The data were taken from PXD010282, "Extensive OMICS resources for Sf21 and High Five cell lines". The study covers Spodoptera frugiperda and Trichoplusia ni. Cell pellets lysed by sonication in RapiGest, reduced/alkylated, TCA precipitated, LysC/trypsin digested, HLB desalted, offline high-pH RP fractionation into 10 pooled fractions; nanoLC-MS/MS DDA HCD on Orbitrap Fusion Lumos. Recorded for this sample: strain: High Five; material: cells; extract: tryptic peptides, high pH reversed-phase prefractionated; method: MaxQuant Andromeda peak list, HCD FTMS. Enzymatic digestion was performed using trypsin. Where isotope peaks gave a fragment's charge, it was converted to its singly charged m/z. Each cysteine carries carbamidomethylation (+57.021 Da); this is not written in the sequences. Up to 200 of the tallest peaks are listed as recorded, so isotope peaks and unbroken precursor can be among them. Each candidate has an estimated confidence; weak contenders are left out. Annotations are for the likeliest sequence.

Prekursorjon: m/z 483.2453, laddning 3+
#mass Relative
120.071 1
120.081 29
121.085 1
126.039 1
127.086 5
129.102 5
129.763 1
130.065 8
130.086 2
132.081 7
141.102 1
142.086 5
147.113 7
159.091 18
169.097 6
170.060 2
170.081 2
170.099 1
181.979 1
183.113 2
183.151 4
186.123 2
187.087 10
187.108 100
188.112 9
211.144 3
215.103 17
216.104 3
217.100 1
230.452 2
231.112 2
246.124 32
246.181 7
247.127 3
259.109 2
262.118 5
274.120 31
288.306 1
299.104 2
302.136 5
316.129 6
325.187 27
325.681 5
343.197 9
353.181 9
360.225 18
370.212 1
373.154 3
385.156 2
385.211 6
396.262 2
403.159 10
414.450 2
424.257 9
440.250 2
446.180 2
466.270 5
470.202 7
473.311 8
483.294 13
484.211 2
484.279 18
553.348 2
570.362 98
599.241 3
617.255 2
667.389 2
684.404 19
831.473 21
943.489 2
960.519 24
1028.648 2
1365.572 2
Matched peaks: 147.113 = y1; 246.181 = y2; 360.225 = y3; 473.311 = y4; 570.362 = y5; 684.404 = y6; 831.473 = y7; 960.519 = y8; 215.103 = b2; 302.136 = b3; 617.255 = b5; 129.102 = y1-H2O; 130.086 = y1-NH3; 343.197 = y3-NH3; 943.489 = y8-NH3; 470.202 = b4-H2O; 599.241 = b5-H2O; 187.108 = a2; 183.151 = internal PL-CO; 211.144 = internal PL; 246.124 = internal SW-CO; 262.118 = internal FN; 274.120 = internal SW; 316.129 = internal WE; 325.187 = internal NPL; 403.159 = internal SWE; 424.257 = internal PLNV; 120.081 = F immonium; 159.091 = W immonium; 121.085 = F immonium M+1; 188.112 = a2 M+1; 216.104 = b2 M+1; 247.127 = internal SW-CO M+1
Rank 1: DVSWEFNPLNVK
Certainty: near certain
Other candidates: n/a
PTMs: none
Molecular formula: C67H98N16O20
Calculated monoisotopic mass: 1446.7143 Da
Precursor mass error: -0.2 ppm
Order taken from the database: D1-V2